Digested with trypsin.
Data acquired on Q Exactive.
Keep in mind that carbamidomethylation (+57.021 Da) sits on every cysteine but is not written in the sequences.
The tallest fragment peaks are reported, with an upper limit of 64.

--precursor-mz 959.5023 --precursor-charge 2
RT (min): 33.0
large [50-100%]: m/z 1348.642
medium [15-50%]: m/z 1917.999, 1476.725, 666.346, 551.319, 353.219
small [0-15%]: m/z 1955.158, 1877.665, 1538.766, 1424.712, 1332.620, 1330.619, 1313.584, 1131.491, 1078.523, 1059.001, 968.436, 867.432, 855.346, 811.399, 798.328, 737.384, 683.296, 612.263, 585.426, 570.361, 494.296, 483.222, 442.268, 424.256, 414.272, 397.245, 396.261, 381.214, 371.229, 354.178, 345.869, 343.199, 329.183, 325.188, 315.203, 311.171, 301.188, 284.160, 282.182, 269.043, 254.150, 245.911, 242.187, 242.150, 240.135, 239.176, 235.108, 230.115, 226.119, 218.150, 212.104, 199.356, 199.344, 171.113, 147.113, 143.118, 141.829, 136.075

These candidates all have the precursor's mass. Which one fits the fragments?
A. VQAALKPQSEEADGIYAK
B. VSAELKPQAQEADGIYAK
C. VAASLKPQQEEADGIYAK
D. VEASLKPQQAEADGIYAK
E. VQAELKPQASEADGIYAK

The peptide is VAASLKPQQEEADGIYAK (C).

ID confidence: 99%
Peak assignments: Y immonium (136.075) | a2 (143.118) | y1 (147.113) | b2 (171.113) | internal-AAS-H2O (212.104) | y2 (218.150) | internal-PQ (226.119) | internal-AAS (230.115) | internal-YA (235.108) | b3 (242.150) | internal-LK (242.187) | a4 (301.188) | b4-H2O (311.171) | b4 (329.183) | internal-AASL (343.199) | internal-PQQ (354.178) | y3 (381.214) | a5 (414.272) | b5-H2O (424.256) | b5 (442.268) | internal-PQQE (483.222) | y4 (494.296) | y5 (551.319) | b6 (570.361) | internal-PQQEE (612.263) | y6 (666.346) | internal-PQQEEA (683.296) | y7 (737.384) | y12-H2O (1330.619) | y12 (1348.642) | b14 (1424.712) | y13 (1476.725) | precursor (1917.999)